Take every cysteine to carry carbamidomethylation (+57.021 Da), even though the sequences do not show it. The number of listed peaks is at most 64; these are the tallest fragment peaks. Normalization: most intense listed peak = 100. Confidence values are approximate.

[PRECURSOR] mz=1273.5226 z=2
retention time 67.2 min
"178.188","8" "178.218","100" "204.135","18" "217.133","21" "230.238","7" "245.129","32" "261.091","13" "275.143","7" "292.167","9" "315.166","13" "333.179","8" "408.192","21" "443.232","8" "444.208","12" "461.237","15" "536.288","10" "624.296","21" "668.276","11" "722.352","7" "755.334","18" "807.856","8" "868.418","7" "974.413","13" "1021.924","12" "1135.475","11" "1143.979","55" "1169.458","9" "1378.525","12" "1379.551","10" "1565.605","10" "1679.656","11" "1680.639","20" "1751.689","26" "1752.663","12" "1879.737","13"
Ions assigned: 204.135 = y2, 261.091 = b2, 315.166 = y3-H2O, 333.179 = y3, 408.192 = internal PFY, 443.232 = y4-H2O, 444.208 = y4-NH3, 461.237 = y4, 536.288 = internal PFYK, 624.296 = y5, 668.276 = b5, 722.352 = internal PFYKAD, 755.334 = y6, 1378.525 = y12, 1679.656 = y15
Proposed sequence: MEPFYKADGESCSASMMYQEGK
ID confidence: high, 90%
Runners-up: nothing close
Mods: only the fixed ones; Chemical formula: C107H160N26O38S4; Precursor mass error: +1.4 ppm; Matched intensity: 34%; Bond coverage: 9 of 21; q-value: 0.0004; Residues the ladder does not order: M1-E2, P3-Y5, K6-A7, D8-E10, S11-M16, G21-K22

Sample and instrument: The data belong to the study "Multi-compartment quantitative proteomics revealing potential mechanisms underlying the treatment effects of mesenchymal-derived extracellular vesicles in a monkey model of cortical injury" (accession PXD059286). The sample comes from Macaca mulatta. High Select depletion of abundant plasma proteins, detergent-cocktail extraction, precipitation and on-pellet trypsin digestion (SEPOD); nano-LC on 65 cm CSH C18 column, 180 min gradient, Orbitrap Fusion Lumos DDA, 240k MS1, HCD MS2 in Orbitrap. Proteins were subjected to digestion with trypsin. MS/MS on Orbitrap Fusion Lumos, fragmentation by HCD.